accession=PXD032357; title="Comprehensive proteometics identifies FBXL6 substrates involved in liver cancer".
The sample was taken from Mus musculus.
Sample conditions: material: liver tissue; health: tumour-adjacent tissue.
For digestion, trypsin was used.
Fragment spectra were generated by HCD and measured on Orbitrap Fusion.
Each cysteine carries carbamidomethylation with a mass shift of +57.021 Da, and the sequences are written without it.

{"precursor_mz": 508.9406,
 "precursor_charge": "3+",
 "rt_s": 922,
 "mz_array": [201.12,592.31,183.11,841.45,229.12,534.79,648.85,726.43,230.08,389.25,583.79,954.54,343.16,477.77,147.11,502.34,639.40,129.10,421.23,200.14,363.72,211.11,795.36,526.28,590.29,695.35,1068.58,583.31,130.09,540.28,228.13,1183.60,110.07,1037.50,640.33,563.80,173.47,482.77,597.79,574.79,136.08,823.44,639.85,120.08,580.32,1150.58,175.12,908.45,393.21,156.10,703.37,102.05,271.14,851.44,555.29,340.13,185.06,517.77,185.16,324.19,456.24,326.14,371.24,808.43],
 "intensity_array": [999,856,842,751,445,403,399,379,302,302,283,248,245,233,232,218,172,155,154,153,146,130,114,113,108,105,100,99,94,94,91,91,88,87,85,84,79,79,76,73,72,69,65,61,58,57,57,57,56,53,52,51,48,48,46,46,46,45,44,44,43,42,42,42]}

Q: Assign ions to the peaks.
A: a1+ = 102.05; imm(H) = 110.07; y1-H2O+ = 129.10; y1-NH3+ = 130.09; y1+ = 147.11; int(NL-CO) = 200.14; a2+ = 201.12; b2-H2O+ = 211.11; int(NL) = 228.13; b2+ = 229.12; int(DN) = 230.08; b3-H2O+ = 324.19; int(DSH) = 340.13; int(LDN) = 343.16; y5++ = 363.72; y2-H2O+ = 371.24; y2+ = 389.25; y6++ = 421.23; int(LDNL) = 456.24; y7++ = 477.77; y3+ = 502.34; y8-NH3++ = 526.28; y8++ = 534.79; int(SHLK(+114.04)) = 580.32; y9-H2O++ = 583.31; y9-NH3++ = 583.79; y9++ = 592.31; y4+ = 639.40; y10-H2O++ = 639.85; y10++ = 648.85; y5+ = 726.43; y6-H2O+ = 823.44; y6+ = 841.45; y7+ = 954.54; y8+ = 1068.58; y9+ = 1183.60

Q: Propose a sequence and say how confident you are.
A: EVLDNLDSHLK(+114.04)K
ID confidence: high, 99%

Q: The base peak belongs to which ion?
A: m/z 201.12 represents a2+, namely the first 2 residues (EV), charge 1+, minus CO.

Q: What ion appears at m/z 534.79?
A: The peak at m/z 534.79 is assigned to y8++, which represents the last 8 residues (NLDSHLKK), charge 2+.

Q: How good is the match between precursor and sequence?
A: +3.7 ppm, based on a calculated m/z of 508.9387.

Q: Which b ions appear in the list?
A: b2.